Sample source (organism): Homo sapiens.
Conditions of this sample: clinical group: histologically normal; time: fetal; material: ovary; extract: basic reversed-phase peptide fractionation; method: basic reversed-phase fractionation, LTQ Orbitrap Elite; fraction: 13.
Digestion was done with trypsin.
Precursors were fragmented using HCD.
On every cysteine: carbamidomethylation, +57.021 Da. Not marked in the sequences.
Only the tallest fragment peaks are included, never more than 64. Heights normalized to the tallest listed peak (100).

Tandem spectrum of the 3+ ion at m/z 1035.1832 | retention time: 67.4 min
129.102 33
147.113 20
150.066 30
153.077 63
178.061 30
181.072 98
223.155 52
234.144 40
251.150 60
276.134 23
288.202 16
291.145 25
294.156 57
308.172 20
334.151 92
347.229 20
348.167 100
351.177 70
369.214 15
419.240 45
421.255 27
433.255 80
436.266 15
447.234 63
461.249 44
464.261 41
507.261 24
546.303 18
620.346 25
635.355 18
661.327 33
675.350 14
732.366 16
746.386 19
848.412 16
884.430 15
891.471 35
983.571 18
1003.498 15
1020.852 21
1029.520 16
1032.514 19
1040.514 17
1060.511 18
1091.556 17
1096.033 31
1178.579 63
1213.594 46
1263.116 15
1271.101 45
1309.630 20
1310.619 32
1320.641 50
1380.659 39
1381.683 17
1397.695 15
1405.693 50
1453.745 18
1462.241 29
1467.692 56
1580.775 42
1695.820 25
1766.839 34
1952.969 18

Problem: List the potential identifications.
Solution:
1. [+43.0058]-HLGIVDAFQQGKADLSAMSAERDLCLSK | 99%

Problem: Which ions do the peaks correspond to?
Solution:
147.113 y1
234.144 y2
347.229 y3
507.261 y4
620.346 y5
891.471 y7
1091.556 y9
1178.579 y10
1309.630 y11
1380.659 y12
1467.692 y13
1580.775 y14
848.412 y15^2
1766.839 y16
1040.514 y19^2
1213.594 y22^2
1271.101 y23^2
1320.641 y24^2
1405.693 y26^2
1462.241 y27^2
181.072 b1
294.156 b2
351.177 b3
464.261 b4
129.102 y1-18
1096.033 y20-17^2
153.077 a1
436.266 a4
276.134 int. FQ

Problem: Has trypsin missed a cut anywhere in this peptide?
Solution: 2: after K12 and R22.

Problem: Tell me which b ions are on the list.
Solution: b1, b2, b3 and b4.